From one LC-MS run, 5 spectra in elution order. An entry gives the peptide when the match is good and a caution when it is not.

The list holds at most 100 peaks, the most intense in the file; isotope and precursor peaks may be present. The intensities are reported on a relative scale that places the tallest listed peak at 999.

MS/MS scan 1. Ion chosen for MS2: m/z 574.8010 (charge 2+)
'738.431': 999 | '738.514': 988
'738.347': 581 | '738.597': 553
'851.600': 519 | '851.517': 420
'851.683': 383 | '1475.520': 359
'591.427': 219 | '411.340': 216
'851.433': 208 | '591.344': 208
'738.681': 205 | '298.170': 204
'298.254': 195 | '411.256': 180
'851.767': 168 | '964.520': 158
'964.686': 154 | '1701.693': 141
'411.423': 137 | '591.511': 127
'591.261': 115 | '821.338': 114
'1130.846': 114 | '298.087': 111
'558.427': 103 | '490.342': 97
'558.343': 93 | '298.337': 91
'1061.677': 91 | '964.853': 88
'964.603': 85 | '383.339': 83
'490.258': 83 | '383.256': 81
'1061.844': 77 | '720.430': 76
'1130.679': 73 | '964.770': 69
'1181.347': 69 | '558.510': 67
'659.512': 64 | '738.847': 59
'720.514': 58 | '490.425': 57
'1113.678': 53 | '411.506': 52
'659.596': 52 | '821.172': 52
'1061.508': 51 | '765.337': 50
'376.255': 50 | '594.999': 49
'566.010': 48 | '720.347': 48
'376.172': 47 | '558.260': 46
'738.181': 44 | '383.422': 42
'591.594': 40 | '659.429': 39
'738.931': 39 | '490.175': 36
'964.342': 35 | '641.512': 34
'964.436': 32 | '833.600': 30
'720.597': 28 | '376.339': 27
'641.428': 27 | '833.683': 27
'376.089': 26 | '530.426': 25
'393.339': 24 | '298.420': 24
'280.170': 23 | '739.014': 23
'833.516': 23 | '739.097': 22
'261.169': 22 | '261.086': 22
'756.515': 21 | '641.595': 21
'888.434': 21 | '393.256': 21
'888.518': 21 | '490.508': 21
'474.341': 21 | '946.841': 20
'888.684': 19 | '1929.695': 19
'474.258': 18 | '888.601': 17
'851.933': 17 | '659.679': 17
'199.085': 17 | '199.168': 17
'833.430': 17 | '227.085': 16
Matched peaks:
- b3-H2O, 280.170
- b3, 298.170
- y4, 376.172
- a4, 383.256
- b4-H2O, 393.256
- b4, 411.256
- y9-NH3++, 474.258
- b5, 558.343
- y6, 591.261
- y7-H2O, 720.347
- y7, 738.347
- y8-H2O, 833.430
- y8, 851.433
- b8, 888.434
- y9, 964.520
Proposed peptide: SPIIFTNN(deam)GGK
Certainty: 0.95
PTMs: deamidation on N8; Measured neutral mass: 1147.587 Da

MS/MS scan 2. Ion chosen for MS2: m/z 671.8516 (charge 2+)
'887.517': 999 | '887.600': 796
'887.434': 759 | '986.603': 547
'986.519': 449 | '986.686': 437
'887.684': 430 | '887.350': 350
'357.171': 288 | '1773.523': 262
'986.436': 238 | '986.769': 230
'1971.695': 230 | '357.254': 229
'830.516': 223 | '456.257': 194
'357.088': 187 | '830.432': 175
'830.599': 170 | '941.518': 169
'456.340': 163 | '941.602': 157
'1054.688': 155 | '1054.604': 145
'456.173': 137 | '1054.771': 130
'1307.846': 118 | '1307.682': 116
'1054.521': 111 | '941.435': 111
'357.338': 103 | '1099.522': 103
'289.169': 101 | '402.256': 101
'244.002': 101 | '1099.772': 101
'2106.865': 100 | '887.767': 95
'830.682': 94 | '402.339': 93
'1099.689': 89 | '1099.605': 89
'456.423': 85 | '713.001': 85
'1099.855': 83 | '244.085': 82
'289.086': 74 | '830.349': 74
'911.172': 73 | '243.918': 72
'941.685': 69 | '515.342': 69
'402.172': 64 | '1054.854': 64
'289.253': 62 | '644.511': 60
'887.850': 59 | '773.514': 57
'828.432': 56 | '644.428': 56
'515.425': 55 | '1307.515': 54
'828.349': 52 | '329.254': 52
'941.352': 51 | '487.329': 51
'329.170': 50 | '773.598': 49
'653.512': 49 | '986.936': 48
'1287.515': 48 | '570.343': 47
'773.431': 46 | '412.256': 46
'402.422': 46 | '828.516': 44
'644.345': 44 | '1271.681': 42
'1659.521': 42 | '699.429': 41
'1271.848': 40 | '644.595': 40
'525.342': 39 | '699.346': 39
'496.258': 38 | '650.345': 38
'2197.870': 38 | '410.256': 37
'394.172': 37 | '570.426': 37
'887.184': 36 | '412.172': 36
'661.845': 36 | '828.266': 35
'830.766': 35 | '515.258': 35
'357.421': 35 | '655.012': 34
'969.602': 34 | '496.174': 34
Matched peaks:
- b2, 244.085
- y2, 289.169
- a3, 329.170
- b3, 357.171
- y3, 402.256
- b4, 456.257
- y4, 515.342
- y5, 644.345
- b7, 699.346
- y6, 773.431
- b8, 828.349
- y7, 830.432
- y8, 887.434
- b9, 941.435
- y9, 986.519
- b10, 1054.521
- y10, 1099.605
- y11, 1271.681
Proposed peptide: AD(cam)IVGGEELINR
Certainty: 0.50
Other candidates: (cam)-ADIVGGEELINR (0.20); something else (0.30)
The doubt is over which residue is modified.
Measured neutral mass: 1341.689 Da

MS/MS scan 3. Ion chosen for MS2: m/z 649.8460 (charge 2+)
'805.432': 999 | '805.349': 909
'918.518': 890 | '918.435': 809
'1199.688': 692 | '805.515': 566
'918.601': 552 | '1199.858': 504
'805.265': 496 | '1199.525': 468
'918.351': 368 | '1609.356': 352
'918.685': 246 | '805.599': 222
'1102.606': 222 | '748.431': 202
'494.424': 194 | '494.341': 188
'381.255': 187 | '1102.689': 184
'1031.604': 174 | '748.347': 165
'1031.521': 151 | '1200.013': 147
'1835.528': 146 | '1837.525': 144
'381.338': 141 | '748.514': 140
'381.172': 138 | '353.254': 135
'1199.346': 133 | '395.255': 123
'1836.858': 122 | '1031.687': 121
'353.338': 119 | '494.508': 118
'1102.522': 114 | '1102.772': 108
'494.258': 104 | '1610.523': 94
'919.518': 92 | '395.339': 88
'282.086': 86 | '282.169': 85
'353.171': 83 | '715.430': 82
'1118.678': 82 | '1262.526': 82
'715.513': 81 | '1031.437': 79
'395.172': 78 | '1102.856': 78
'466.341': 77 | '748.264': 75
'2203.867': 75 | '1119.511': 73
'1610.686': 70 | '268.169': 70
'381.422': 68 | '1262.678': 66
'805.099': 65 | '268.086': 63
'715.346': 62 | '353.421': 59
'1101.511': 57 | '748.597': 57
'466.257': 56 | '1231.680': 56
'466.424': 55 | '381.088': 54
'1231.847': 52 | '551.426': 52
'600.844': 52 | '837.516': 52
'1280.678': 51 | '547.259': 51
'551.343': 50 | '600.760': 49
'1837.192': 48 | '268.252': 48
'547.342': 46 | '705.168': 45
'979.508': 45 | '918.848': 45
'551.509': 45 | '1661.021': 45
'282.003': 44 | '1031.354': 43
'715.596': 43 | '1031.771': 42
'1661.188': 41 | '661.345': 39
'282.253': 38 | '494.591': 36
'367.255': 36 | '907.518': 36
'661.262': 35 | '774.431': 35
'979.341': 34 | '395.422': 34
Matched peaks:
- b3, 268.169
- a4, 353.254
- b4, 381.255
- a5, 466.341
- b5, 494.341
- y4, 547.259
- b6, 551.343
- y6, 748.347
- y7, 805.349
- y8, 918.435
- y9, 1031.521
- y10, 1102.522
Proposed peptide: VPAIIGSNGWER
Certainty: 0.99
PTMs: none; Measured neutral mass: 1297.677 Da

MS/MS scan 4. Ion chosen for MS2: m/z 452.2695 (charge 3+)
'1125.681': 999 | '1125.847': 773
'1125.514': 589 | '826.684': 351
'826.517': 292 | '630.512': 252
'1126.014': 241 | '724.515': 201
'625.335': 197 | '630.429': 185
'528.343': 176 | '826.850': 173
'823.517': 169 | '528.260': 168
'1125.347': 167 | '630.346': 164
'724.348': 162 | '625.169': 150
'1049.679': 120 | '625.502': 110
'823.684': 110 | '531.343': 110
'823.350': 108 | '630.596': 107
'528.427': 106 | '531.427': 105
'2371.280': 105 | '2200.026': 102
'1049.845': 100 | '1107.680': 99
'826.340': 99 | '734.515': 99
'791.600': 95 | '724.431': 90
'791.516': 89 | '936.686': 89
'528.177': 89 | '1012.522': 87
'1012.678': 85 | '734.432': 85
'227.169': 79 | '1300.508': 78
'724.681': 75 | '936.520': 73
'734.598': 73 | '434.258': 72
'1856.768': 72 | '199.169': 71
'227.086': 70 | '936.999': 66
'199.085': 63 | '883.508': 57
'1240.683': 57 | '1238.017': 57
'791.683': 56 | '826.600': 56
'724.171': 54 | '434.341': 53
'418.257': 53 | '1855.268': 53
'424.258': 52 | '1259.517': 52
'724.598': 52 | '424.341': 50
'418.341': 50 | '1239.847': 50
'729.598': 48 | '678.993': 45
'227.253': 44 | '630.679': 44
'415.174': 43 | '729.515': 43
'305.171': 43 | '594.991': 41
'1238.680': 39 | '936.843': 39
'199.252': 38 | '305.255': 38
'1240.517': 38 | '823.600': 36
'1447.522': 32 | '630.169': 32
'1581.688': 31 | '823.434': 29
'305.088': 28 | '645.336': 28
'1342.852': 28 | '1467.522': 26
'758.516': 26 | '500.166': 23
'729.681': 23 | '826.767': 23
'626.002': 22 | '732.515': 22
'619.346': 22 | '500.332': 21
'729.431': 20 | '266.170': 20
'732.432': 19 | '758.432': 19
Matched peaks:
- b3-H2O++, 199.085
- y5++, 266.170
- y3, 305.171
- b3, 415.174
- y4, 418.257
- b4, 528.260
- y5, 531.343
- y6, 630.429
- b6, 724.348
- y7, 729.515
- b7, 823.434
- y8, 826.517
- b8, 936.520
Proposed peptide: HYNIPVVIIGTK with an M+1 precursor
Certainty: 0.85
Other candidates: something else (0.15)
PTMs: none; Measured neutral mass: 1353.787 Da (M+1 peak)

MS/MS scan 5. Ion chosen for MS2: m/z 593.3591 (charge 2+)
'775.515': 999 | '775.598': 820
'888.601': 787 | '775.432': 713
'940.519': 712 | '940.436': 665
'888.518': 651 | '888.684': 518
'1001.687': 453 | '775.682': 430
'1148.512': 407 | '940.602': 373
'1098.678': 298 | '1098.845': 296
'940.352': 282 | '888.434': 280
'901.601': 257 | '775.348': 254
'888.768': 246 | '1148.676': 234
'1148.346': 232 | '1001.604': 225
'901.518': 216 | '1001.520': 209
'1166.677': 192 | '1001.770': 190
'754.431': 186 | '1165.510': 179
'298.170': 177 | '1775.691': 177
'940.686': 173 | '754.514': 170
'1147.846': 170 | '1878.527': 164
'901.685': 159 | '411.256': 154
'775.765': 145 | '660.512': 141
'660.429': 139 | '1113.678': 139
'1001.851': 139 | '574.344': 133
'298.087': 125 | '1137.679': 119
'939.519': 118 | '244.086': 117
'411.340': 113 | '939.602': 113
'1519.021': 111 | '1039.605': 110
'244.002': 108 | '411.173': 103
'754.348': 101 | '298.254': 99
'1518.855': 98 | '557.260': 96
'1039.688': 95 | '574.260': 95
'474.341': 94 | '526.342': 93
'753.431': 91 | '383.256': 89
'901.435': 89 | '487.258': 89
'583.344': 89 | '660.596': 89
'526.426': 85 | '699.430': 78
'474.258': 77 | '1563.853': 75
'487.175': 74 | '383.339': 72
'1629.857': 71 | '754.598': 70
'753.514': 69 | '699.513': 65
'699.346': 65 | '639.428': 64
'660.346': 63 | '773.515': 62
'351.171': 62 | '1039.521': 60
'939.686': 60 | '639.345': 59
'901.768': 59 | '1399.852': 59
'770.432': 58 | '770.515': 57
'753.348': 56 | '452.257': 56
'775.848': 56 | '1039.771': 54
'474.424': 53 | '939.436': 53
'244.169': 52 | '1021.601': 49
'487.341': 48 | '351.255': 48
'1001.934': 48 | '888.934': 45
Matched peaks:
- b3, 298.170
- a4, 383.256
- b4, 411.256
- y4, 474.341
- y6, 660.429
- y7, 775.432
- y8, 888.518
- y9, 1001.604
- b10-H2O, 1021.601
- b10, 1039.605
- y10, 1098.678
Proposed peptide: SPIIDSVTLIK
Certainty: 0.90
PTMs: none; Measured neutral mass: 1184.704 Da

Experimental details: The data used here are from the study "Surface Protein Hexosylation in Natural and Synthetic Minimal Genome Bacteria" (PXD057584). Species in the dataset: Mycoplasmoides genitalium G37 and Mycoplasma mycoides subsp. capri str. GM12. enzyme=trypsin. Source instrument: LTQ Orbitrap Velos Pro.